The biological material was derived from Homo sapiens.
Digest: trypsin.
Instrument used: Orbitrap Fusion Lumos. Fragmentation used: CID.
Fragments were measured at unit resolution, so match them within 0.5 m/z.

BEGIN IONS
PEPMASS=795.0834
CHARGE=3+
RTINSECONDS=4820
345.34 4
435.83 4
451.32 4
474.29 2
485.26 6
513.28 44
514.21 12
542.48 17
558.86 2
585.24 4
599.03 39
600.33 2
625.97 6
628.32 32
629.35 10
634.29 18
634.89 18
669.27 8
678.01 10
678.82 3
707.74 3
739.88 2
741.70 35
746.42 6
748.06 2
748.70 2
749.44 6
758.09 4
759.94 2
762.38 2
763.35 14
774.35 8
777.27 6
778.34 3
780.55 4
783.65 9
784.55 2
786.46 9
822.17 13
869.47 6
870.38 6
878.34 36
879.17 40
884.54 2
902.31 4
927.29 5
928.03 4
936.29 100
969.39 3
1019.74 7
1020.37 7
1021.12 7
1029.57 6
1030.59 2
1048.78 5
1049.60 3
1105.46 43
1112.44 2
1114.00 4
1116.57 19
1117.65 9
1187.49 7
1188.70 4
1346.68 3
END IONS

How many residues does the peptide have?
The peptide has 19 residues.

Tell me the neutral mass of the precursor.
It comes to 2382.228 Da, via (m/z − 1.00728) × 3.

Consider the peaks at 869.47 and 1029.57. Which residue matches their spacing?
The observed gap, 160.10, agrees with the residue mass of cysteine (C) with carbamidomethylation, 160.03.

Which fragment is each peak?
mz,ion
936.29,y17++ or b14++
513.28,y5 or b2
1105.46,b18++
599.03,b8++
878.34,b13++
628.32,y6
1116.57,y10
634.29,b9++
542.48,b7++
822.17,y15++ or b12++
629.35,y6 isotope
678.01,b10++
1117.65,y10 isotope
1187.49,y11
1029.57,y9
869.47,y8
345.34,y3
969.39,b6
707.74,y13++
558.86,y10++
1030.59,y9 isotope

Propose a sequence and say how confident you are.
(tmtpro)-HALDEVNLASC(cam)QLDPAGLR
Conf.: high, 99%
Other contenders: none

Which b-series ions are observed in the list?
b6, b7, b8, b9, b10, b13 and b18.

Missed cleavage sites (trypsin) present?
No missed cleavages.

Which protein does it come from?
NLR family member X1 (NLRX1, Q86UT6), residues 725 to 743.